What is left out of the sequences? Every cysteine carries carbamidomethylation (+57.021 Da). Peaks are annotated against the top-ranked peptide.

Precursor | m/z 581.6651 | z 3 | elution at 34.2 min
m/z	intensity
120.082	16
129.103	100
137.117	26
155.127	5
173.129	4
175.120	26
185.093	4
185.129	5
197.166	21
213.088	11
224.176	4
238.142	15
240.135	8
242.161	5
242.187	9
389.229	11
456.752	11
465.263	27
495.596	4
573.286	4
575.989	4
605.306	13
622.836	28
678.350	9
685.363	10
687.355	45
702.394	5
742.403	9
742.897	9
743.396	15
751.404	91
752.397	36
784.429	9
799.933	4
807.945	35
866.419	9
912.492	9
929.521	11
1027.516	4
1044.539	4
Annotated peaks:
m/z 175.120: y1
m/z 224.176: b2-H2O
m/z 242.187: b2
m/z 456.752: y7-NH3++
m/z 465.263: y7++
m/z 575.989: prec-NH3+++
m/z 622.836: y10++
m/z 678.350: y11-H2O++
m/z 685.363: y5-NH3
m/z 687.355: y11++
m/z 702.394: y5
m/z 742.403: y12-H2O++
m/z 742.897: y12-NH3++
m/z 743.396: y12-NH3++ iso1
m/z 751.404: y12++
m/z 784.429: y6-NH3
m/z 807.945: y13++
m/z 912.492: y7-NH3
m/z 929.521: y7
m/z 1027.516: y8-NH3
m/z 1044.539: y8
Top candidate: KIKETVDQVEELRR - 0.99
PTMs: none | Chemical formula: C74H131N23O25 | Mass error: +2.8 ppm | Intensity explained: 55% | Protein match: Cytoplasmic dynein 1 heavy chain 1 (DYNC1H1, Q14204) | Taxon: Homo sapiens | Precursor neutral mass: 1741.973 Da

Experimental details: The sample is from Homo sapiens. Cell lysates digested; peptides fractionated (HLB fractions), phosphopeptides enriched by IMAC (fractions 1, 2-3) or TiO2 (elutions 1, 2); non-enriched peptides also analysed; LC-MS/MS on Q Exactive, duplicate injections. Recorded for this sample: material: cultured colon cancer cells; method: Q Exactive LC-MS/MS. Enzyme used for proteolysis: trypsin. Fragment ions were generated by HCD.